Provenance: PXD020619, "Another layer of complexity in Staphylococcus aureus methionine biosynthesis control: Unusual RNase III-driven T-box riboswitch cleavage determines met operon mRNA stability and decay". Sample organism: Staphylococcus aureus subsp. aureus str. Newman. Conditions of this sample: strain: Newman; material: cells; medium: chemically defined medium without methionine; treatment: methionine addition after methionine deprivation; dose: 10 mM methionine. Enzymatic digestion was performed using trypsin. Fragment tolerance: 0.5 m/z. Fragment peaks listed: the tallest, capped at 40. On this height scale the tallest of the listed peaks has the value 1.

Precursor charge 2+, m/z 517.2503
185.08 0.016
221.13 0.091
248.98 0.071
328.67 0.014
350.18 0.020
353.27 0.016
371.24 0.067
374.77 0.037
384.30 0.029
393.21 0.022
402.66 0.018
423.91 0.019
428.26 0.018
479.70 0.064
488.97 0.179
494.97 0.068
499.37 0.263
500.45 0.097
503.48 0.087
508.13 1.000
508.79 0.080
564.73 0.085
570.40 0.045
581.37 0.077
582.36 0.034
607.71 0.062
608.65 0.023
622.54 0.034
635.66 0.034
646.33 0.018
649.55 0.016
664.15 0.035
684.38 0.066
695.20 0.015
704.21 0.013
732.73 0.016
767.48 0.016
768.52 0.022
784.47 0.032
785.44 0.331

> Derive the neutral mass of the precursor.
Applying (m/z − 1.00728) × 2 yields 1032.486 Da.

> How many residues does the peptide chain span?
Peptide length = 9 residues.

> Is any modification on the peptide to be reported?
Yes, a heavy SILAC label on R9.

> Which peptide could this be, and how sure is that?
TFTNAQGER[Label:13C(6)15N(4)] (high, 99%)

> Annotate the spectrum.
ion	m/z
a2	221.13
b3	350.18
y3	371.24
y7++	393.21
y4	499.37
y4 isotope	500.45
precursor-H2O++	508.13
y5	570.40
y6	684.38
y7	785.44

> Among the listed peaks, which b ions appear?
b3.

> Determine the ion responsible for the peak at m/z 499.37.
m/z 499.37 represents y4, namely the last 4 residues (QGER), charge 1+.

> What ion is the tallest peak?
The ion observed at m/z 508.13 is precursor-H2O++. It represents the whole peptide after loss of water.

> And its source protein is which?
Single-stranded DNA-binding protein 2 (ssb-p, Q932A8), residues 36 to 44; it is shared, with other genes numbering 1.